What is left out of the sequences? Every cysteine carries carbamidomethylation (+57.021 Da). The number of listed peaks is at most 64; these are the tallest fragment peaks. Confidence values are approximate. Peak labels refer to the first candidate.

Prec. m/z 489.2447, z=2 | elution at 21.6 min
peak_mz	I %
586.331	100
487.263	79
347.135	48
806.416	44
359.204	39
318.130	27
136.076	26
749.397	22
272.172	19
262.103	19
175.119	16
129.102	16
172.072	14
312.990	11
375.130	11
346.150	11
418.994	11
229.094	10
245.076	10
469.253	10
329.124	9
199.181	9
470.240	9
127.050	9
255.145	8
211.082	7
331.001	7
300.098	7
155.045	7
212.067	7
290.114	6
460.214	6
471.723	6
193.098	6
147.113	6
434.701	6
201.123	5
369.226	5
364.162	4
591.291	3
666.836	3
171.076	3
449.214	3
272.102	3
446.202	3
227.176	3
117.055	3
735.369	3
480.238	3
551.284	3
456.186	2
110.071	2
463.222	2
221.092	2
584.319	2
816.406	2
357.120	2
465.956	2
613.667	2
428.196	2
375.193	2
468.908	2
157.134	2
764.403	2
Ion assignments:
y1+	175.119
y2+	272.172
y3+	359.204
y4+	487.263
y5+	586.331
y6+	749.397
y7+	806.416
b2+	172.072
b3+	229.094
y2-NH3+	255.145
y4-H2O+	469.253
y4-NH3+	470.240
b2-NH3+	155.045
b3-H2O+	211.082
b3-NH3+	212.067
b4-NH3+	375.130
precursor-H2O++	480.238
int(GY-CO)	193.098
int(GY)	221.092
imm(Y)	136.076
Candidate: GNGYVQSPR [99%]
Chemical formula: C41H64N14O14
Mass error: +2.3 ppm
Explained intensity: 60%
Bond coverage: 7 of 8
Taxon: Homo sapiens

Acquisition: The sample originates from Homo sapiens. The proteins had been digested by trypsin. MS2 fragmentation method: HCD.